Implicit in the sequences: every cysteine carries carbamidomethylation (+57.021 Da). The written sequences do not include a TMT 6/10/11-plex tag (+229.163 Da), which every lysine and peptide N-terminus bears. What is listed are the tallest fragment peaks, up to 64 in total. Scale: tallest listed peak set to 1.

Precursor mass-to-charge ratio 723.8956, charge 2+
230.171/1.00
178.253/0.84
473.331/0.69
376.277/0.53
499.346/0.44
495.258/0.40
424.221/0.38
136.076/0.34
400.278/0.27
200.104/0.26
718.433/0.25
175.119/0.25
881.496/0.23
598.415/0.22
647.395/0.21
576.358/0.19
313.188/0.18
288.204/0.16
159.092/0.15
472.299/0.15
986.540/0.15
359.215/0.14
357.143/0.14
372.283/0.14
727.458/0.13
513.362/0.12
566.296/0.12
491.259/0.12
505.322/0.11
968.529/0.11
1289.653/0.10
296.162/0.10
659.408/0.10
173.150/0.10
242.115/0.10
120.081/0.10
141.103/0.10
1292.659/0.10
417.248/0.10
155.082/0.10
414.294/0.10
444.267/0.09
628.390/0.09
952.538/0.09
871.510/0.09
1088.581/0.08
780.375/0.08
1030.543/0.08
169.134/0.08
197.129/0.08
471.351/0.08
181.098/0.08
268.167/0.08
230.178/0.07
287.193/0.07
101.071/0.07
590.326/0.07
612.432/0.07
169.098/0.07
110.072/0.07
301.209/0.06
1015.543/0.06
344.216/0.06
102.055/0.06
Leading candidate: ELLGW[+15.9949]ADEIR (35%); or something else (65%)
Precursor neutral mass: 1445.777 Da
Fragment ions: 102.055 Imm-E, 159.092 Imm-W, 175.119 y1, 230.171 cleaved tag, 288.204 y2, 359.215 b1, 417.248 y3, 472.299 b2, 1030.543 b7, 1088.581 y9

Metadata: This one is from Desulfitobacterium hafniense DCB-2. The sample: strain: DCB-2; material: cells; extract: OFF-Gel peptide fraction; fraction: 01. Proteolytic enzyme: trypsin. Acquisition details: instrument Orbitrap Fusion Lumos, fragmentation HCD.